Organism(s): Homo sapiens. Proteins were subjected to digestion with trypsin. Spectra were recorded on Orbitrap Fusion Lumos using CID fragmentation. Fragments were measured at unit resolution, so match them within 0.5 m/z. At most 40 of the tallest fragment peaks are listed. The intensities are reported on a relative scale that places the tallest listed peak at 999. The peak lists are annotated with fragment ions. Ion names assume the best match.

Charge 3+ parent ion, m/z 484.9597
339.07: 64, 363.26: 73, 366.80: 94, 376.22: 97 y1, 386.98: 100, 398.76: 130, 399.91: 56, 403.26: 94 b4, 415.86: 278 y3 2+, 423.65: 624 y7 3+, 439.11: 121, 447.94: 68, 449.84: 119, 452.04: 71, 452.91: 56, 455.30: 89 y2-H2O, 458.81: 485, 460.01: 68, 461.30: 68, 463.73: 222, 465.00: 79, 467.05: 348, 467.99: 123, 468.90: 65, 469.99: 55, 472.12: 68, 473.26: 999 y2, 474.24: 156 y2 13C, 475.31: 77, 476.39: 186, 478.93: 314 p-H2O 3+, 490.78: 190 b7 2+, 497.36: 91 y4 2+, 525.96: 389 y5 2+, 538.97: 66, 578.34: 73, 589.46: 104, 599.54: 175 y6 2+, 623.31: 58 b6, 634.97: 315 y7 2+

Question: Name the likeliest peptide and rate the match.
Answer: ALAM(ox)GYK(tmt)PK(tmt)
Confidence: 99%

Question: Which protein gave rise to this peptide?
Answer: Trifunctional enzyme subunit beta, mitochondrial (HADHB, P55084), residues 326 to 334.

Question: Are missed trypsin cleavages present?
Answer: The peptide contains none.

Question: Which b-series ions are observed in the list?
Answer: b4, b6 and b7.